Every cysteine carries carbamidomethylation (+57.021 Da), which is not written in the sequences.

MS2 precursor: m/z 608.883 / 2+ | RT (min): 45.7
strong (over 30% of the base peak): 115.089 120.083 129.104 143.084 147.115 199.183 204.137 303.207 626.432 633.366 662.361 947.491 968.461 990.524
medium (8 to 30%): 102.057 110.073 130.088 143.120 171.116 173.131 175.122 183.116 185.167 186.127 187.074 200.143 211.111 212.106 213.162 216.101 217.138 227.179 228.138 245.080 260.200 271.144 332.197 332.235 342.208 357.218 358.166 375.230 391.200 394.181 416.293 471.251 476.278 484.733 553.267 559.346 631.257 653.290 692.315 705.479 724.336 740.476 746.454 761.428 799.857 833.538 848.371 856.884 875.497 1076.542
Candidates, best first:
1. VGNLQFIIGKK (85%)
2. VGNLQFIIKGK (5%)
The peaks leave doubt about the order of one residue pair.
Modified residues: none; Elemental formula: C57H97N15O14; Monoisotopic mass: 1215.7339 Da; Organism: Brochothrix thermosphacta; Order not fixed by the main ion series: G2-N3, F6-I8, G9-K10
Peaks accounted for (first sequence): 147.115 is y1, 332.235 is y3, 705.479 is y6, 833.538 is y7, 559.346 is y10++, 271.144 is b3, 130.088 is y1-NH3, 129.104 is a2, 120.083 is F immonium
Probable co-eluting peptide: LIDELSTINAK (2+), giving 227.179 is b2, 332.197 is y3, 342.208 is b3, 471.251 is b4, 633.366 is y6, 746.454 is y7, 875.497 is y8, 990.524 is y9

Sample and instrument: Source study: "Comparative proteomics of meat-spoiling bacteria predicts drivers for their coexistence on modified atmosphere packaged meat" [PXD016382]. Conditions of this sample: material: bacterial cells; medium: meat simulation medium; time: exponential growth phase. Proteins were cut into peptides with trypsin. Spectra were recorded on Q Exactive HF-X using HCD fragmentation.